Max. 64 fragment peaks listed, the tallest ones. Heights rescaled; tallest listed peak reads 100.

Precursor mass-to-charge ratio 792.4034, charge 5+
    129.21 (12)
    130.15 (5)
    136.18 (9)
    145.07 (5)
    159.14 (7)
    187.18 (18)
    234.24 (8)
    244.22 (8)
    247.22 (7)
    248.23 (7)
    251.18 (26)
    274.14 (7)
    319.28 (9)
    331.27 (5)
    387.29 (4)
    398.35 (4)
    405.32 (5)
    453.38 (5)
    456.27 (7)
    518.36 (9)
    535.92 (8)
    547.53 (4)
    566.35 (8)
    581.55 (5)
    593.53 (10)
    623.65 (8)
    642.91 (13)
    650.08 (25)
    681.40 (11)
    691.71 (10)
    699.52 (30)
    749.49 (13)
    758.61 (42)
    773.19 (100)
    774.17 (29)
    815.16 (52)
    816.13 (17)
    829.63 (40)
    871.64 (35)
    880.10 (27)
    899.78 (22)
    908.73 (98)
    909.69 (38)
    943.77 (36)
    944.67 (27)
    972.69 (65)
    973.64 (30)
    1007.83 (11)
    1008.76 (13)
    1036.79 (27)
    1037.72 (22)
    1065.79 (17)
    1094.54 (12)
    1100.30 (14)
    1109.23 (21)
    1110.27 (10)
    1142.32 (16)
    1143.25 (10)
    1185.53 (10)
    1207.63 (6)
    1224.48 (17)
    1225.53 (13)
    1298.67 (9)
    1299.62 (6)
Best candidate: LHSDIDSGDGNIKYILSGEGAGTIFVIDDKSGNIHATK
ID confidence: very high
Other candidates: none in contention
Modifications: none; Chemical formula: C172H273N47O60; Calculated mass: 3956.9756 Da; Error: +1.3 ppm; Matched intensity: 70%; Backbone bonds with an ion: 22 of 37; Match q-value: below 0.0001; Protein: Cadherin-11 (Cdh11, P55288); Location: 77-114; Protein's organism: Mus musculus; Residues the ladder does not order: L1-H2, S3-D4, S7-I12, K13-Y14, D29-I34, T37-K38
Peak identities:
- y1-H2O, 129.21
- imm. Y, 136.18
- y2, 248.23
- b2, 251.18
- y3, 319.28
- b4, 453.38
- y4, 456.27
- y10++, 535.92
- b5, 566.35
- y11++, 593.53
- y12++, 650.08
- b6, 681.40
- b20+++ or y20+++, 691.71
- y13++, 699.52
- b14++, 758.61
- y14++, 773.19
- b15++ or y24+++, 815.16
- y15++, 829.63
- b16++, 871.64
- y16++, 880.10
- y17++, 908.73
- b18++, 943.77
- y19++, 972.69
- b19++, 1007.83
- b20++, 1036.79
- y21++, 1065.79
- b11-NH3, 1094.54
- y22-H2O++ or b22++, 1100.30
- y22++, 1109.23
- b23-H2O++, 1142.32
- y11, 1185.53
- b12, 1224.48
- b12 iso1, 1225.53
- y12, 1298.67
- y12 iso1, 1299.62

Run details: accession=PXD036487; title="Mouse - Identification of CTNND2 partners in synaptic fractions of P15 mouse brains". The analysed material came from Mus musculus. Experimental condition: strain: Swiss; material: brain synaptic membrane fraction; time: postnatal day 15. Digestion was done with trypsin. The peptide ions were fragmented by HCD; the mass spectrometer was Orbitrap Fusion. Fragments were measured at unit resolution, so match them within 0.5 m/z.